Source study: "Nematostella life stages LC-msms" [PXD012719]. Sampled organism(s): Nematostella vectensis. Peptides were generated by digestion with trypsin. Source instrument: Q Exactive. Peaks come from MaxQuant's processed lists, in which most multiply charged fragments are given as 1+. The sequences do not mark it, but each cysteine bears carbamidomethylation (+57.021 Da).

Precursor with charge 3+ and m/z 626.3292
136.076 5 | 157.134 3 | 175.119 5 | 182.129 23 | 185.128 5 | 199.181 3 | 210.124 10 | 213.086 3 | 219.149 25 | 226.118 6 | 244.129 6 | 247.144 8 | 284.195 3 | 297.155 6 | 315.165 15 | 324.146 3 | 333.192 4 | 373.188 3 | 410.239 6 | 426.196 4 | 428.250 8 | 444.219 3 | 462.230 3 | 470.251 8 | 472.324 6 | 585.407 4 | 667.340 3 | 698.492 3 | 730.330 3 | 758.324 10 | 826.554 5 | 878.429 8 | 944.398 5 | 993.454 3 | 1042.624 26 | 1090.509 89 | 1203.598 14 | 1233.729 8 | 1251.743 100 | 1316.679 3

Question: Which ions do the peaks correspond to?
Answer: 219.149 -> a2+, 226.118 -> int. GSV-H2O, 244.129 -> int. GSV, 247.144 -> b2+, 284.195 -> int. VAI, 315.165 -> int. GSVA, 333.192 -> y2+, 373.188 -> b4-H2O+, 470.251 -> y3+, 758.324 -> int. PDNFFH, 878.429 -> y6+, 993.454 -> y7+, 1090.509 -> y8+, 1203.598 -> y9+, 1316.679 -> y10+

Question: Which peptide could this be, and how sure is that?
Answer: VFGSVAIIPDNFFHWK [99%]